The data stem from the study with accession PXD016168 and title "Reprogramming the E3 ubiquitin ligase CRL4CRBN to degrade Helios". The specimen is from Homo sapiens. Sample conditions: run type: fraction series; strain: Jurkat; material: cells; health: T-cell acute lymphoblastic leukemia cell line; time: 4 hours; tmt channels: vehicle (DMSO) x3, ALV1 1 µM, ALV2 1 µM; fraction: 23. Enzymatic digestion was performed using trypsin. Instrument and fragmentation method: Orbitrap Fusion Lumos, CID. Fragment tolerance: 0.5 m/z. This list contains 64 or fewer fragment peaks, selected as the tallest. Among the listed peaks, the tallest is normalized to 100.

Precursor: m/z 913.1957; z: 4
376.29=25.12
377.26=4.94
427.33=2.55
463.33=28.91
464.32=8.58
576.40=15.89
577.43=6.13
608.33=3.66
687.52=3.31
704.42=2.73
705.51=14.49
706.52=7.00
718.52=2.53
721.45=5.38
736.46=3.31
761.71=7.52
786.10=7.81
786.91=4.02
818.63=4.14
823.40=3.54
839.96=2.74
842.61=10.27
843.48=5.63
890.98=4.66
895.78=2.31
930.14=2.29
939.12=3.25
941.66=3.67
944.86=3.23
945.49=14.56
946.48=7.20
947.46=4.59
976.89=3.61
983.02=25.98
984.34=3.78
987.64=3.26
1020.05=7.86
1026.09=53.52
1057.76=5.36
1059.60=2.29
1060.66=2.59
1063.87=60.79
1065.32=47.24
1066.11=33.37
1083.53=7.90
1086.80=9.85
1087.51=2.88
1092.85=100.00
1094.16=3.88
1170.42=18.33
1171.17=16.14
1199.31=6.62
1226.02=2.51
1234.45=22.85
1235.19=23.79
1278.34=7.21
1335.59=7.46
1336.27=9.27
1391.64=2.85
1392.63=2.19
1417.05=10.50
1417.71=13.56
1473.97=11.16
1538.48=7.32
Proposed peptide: [TMT6plex]-AC[Carbamidomethyl]GTVADC[Carbamidomethyl]TFEELC[Carbamidomethyl]ERPLGASDYLELSK[TMT6plex] 0.90
Modified residues: a TMT 6/10/11-plex tag on the N-terminus, carbamidomethylation on C2, carbamidomethylation on C8, carbamidomethylation on C14 and a TMT 6/10/11-plex tag on K28
Elemental formula: C150[13C]8H251N37[15N]2O53S3
Monoisotopic mass: 3648.7516 Da
Error: +0.6 ppm
Backbone bonds with an ion: 10 of 27
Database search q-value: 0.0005
Taxon: Homo sapiens
Order taken from the database: A1-C2, G3-V5, A6-L13, C14-R16, P17-L18, G19-Y23
Explained peaks: 1063.87 = y26^3+ | 1065.32 = b16^2+ | 463.33 = y2 | 376.29 = y1 | 1234.45 = b20^2+ or y19-18^2+ | 1170.42 = b18^2+ | 576.40 = y3 | 705.51 = y4 | 1417.05 = b23^2+ | 842.61 = b13^2+ | 464.32 = y2 iso1 | 706.52 = y4 iso1 | 577.43 = y3 iso1 | 377.26 = y1 iso1 | 818.63 = y5 | 984.34 = y15^2+ | 687.52 = y4-18 | 718.52 = b5